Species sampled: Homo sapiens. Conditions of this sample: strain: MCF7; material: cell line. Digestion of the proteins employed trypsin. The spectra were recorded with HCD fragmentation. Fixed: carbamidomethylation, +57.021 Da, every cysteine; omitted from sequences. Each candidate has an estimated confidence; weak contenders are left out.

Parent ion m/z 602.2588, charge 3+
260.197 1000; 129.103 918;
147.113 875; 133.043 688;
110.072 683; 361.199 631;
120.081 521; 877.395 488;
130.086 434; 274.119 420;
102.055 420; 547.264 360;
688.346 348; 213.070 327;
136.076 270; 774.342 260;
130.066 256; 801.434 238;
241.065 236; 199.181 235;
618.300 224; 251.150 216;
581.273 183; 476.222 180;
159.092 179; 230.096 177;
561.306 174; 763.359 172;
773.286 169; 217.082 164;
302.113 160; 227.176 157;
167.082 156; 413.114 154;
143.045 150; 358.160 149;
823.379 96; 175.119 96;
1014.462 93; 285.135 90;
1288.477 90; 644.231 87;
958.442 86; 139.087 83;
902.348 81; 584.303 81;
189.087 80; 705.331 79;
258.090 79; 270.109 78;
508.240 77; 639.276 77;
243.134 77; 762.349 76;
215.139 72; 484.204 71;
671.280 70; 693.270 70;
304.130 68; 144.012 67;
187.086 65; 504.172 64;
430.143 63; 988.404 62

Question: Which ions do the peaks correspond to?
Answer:
147.113: y1 +K
260.197: y2 +I
561.306: y4 +WD
763.359: y6 +SD
877.395: y7 +N
1014.462: y8 +H
581.273: y9^2 +F
774.342: y13^2
258.090: b2 +CP
430.143: b4 +GD
644.231: b6 +VD
773.286: b13^2
129.103: y1-H2O
130.086: y1-NH3
133.043: a1
230.096: a2
270.109: int. PGD
274.119: int. DW-CO
285.135: int. FH
302.113: int. DW
484.204: int. PGDVD
504.172: int. SDWD
110.072: immonium H
120.081: immonium F
159.092: immonium W

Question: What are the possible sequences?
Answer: CPGDVDFHNSDWDIK [0.99]

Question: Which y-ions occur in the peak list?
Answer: y1, y2, y4, y6, y7, y8, y9 and y13.

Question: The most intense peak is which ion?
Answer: The ion y2 gives the peak at m/z 260.197; it corresponds to the last 2 residues (IK), charge 1+.

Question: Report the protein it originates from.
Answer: Oligophrenin-1 (OPHN1, O60890), residues 429 to 443.